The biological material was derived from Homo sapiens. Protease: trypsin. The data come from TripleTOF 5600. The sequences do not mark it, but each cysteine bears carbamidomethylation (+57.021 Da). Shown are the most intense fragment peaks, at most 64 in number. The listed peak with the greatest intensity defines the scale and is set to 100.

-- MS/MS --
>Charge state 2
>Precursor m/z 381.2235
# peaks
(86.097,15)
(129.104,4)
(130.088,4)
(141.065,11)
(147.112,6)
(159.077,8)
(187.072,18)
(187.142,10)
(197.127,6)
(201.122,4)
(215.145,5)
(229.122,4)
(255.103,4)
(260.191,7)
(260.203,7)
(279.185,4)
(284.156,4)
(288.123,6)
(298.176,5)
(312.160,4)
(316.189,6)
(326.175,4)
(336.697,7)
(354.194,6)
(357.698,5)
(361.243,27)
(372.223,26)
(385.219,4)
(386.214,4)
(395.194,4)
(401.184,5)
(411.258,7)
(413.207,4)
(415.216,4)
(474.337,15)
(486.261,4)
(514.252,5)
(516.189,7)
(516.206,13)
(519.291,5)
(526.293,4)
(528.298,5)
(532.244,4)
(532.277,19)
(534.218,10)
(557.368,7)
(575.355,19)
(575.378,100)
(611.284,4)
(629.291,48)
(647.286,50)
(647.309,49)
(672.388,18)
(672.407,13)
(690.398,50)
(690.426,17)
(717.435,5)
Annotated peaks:
mz,ion
147.112,y1
361.243,y3
474.337,y4
575.378,y5
690.398,y6
187.072,b2
288.123,b3
129.104,y1-H2O
130.088,y1-NH3
557.368,y5-H2O
279.185,y5-H2O++
672.388,y6-H2O
336.697,y6-H2O++
159.077,a2
372.223,precursor-H2O++
298.176,int. TLT-H2O
316.189,int. TLT
86.097,Imm-L/I
First choice: ADTLTLK
P(correct): 0.98
Chemical formula: C33H60N8O12
Calculated mass: 760.4331 Da
Error: -0.8 ppm
Explained intensity: 45%
Bonds covered: 5 of 6
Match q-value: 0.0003
Organism: Homo sapiens